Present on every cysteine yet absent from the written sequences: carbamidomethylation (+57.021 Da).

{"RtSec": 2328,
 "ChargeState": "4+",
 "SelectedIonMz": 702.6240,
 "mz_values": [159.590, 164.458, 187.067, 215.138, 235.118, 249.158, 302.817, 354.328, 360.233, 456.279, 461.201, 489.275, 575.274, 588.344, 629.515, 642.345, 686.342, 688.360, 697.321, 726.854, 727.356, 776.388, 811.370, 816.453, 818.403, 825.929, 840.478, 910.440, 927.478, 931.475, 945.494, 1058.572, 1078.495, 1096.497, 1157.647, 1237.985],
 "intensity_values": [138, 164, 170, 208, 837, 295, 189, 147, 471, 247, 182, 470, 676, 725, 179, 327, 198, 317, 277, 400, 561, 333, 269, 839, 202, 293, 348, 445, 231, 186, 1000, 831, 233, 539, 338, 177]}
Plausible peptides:
* HPSEFVNVGEKLDVVVLELDVEGRK | near certain
Modifications: none; Theoretical neutral mass: 2806.4865 Da; Mass error: -7.0 ppm; Intensity explained: 72%; Cleavages seen: 14 of 24; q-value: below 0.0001; Protein: 30S ribosomal protein S1 (rpsA, A5FG81); Organism: Flavobacterium johnsoniae; Observed mass: 2806.467 Da
Matched peaks: y8 at 945.494, y7 at 816.453, b2 at 235.118, y9 at 1058.572, y5 at 588.344, b13²⁺+i at 727.356, b10 at 1096.497, y3 at 360.233, y4 at 489.275, b8 at 910.440, b13²⁺ at 726.854, y10 at 1157.647, b14²⁺ at 776.388, b15²⁺ at 825.929, b6 at 697.321, b7 at 811.370, int(KLDV) at 456.279, b10-H2O at 1078.495, y8-H2O at 927.478, y6-NH3 at 686.342, int(PSEF) at 461.201

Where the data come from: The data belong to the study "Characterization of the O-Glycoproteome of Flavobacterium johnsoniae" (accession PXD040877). The sample derives from Flavobacterium johnsoniae UW101. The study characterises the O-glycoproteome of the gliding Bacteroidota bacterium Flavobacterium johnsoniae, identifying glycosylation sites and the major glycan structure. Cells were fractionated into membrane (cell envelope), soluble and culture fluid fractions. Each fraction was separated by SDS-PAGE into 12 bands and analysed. Sample conditions: strain: UW101; material: soluble fraction; extract: SDS-PAGE gel bands, trypsin digest. The protein sample was treated with trypsin for digestion. Instrument | Orbitrap Fusion Lumos.